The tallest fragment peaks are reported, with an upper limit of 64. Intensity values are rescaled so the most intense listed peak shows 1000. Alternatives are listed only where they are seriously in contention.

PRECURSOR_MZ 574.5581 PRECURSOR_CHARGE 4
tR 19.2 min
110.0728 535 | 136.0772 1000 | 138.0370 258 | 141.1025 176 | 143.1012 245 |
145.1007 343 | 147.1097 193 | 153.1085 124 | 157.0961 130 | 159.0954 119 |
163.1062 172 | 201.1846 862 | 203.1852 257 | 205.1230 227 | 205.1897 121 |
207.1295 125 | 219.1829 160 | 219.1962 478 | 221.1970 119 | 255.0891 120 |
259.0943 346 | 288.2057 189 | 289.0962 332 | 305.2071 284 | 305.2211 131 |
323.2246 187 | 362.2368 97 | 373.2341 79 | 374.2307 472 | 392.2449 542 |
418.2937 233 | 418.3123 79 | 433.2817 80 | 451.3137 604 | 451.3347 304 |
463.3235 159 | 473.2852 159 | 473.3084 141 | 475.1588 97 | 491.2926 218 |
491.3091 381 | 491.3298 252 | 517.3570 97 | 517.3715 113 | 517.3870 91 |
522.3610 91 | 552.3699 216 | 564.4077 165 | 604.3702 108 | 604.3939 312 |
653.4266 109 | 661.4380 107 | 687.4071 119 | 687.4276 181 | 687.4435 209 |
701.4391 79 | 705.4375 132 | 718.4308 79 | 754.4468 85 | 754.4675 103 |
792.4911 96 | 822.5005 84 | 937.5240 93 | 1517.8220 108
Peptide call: [+304.2054]-SVLTYSNAC[+57.0215]GAITTTK[+304.2054]
Posterior probability: 99%
PTMs: an iTRAQ 8-plex tag on the N-terminus, carbamidomethylation on C9 and an iTRAQ 8-plex tag on K16 | Molecular formula: C85[13C]14H167N25[15N]2O32S | Share of listed intensity explained: 31% | Bonds covered: 8 of 15 | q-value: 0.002 | Neutral mass: 2294.203 Da | Residues the ladder does not order: Y5-I12
Peak assignments: 451.31 -> y(1) +K[+304.2054] | 552.37 -> y(2) +T | 653.43 -> y(3) +T | 754.47 -> y(4) +T | 392.24 -> b(1) +[+304.2054]-S | 491.31 -> b(2) +V | 604.39 -> b(3) +L | 705.44 -> b(4) +T | 473.31 -> b(2)-18 | 687.43 -> b(4)-18 | 937.52 -> b(6)-18 | 463.32 -> a(2) | 289.10 -> internal-AC[+57.0215]G | 136.08 -> imm Y

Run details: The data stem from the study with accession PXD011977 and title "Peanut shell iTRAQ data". Organism: Arachis hypogaea. The sample: run type: fraction series; material: shell; extract: high-pH reversed-phase peptide fraction; itraq channels: mixed treatment conditions. Protein cleavage by trypsin. MS/MS acquired on TripleTOF 5600.